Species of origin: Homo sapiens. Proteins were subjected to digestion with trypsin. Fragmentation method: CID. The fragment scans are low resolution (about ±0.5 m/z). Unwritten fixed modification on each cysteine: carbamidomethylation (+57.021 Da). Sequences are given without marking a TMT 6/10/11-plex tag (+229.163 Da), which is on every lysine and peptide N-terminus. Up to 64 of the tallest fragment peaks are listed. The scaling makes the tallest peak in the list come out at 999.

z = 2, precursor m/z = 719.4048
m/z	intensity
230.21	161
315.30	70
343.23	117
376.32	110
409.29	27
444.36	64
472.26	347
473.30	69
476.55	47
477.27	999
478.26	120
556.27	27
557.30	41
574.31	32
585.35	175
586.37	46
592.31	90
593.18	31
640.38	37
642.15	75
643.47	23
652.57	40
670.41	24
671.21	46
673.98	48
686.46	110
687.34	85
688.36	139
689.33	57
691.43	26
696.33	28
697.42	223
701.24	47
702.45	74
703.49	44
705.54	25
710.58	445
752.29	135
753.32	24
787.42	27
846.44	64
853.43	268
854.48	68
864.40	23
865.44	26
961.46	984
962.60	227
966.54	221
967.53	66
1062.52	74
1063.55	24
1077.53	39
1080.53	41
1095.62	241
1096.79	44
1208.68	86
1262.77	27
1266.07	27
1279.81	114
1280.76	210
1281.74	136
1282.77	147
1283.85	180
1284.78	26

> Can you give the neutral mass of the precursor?
Result 1436.795 Da; calc: (m/z − 1.00728) × 2.

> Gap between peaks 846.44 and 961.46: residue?
Gap: 115.02 | Match: aspartate (D) | Residue mass: 115.03

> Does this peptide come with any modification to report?
No, none to report.

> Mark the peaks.
315.30 is a1, 343.23 is b1, 376.32 is y1, 444.36 is a2, 472.26 is b2, 473.30 is b2 13C, 477.27 is y2, 478.26 is y2 13C, 557.30 is a3, 574.31 is y3-H2O, 585.35 is b3, 586.37 is b3 13C, 592.31 is y3, 593.18 is y3 13C, 686.46 is b4, 710.58 is precursor-H2O++, 752.29 is y4, 753.32 is y4 13C, 846.44 is b5, 853.43 is y5, 854.48 is y5 13C, 961.46 is b6, 962.60 is b6 13C, 966.54 is y6, 967.53 is y6 13C, 1062.52 is b7, 1063.55 is b7 13C, 1077.53 is y7-H2O, 1095.62 is y7, 1096.79 is y7 13C

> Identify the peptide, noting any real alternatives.
LELTCDTK
Assignment confidence: very high

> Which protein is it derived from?
Tyrosine-protein phosphatase non-receptor type 13 (PTPN13, Q12923), residues 584 to 591.

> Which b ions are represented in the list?
b1, b2, b3, b4, b5, b6 and b7.

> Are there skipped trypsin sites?
Missed sites: 0.

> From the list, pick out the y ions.
y1, y2, y3, y4, y5, y6 and y7.